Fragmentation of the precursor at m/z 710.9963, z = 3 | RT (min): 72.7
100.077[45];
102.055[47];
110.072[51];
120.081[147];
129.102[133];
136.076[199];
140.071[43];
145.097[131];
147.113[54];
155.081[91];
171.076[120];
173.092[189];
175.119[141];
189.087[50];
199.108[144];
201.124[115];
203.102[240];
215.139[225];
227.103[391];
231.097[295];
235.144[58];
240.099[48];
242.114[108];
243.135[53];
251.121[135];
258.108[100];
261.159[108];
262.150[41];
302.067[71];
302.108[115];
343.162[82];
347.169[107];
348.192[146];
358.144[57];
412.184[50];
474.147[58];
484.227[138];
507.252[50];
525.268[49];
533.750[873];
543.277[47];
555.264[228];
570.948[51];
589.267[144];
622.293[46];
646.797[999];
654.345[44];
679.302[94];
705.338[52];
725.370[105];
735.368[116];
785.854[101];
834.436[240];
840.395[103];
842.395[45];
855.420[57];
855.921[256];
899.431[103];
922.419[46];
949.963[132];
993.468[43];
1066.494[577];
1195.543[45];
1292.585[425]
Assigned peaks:
immonium E 102.055
immonium H 110.072
immonium F 120.081
a2 145.097
b2-H2O 155.081
internal TS-H2O 171.076
b2 173.092
y1 175.119
internal TS 189.087
internal PE-CO 199.108
internal SL 201.124
internal PE 227.103
b3-H2O 242.114
internal LF 261.159
b4-H2O 343.162
y3 347.169
internal SLF 348.192
internal MPE 358.144
y4 484.227
y10^2 533.750
b6-H2O 543.277
y5 555.264
y11-H2O^2 589.267
y12^2 646.797
y7 725.370
y14^2 785.854
y8 840.395
y15^2 842.395
y10 1066.494
y11 1195.543
y12 1292.585
Call: ATSTSLFMPEPEDAVAHGDR
Confidence: almost certain
Molecular formula: C90H139N25O33S; Calculated monoisotopic mass: 2129.9688 Da; Intensity explained: 64%; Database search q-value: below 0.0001; Residues the ladder does not order: A1-T2, S3-S5, F7-M8, P11-E12, A14-V15, G18-D19

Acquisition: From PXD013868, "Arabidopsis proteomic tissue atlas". Organism(s): Arabidopsis thaliana. Proteolysis: trypsin. The peptide ions were fragmented by HCD; the mass spectrometer was Q Exactive HF.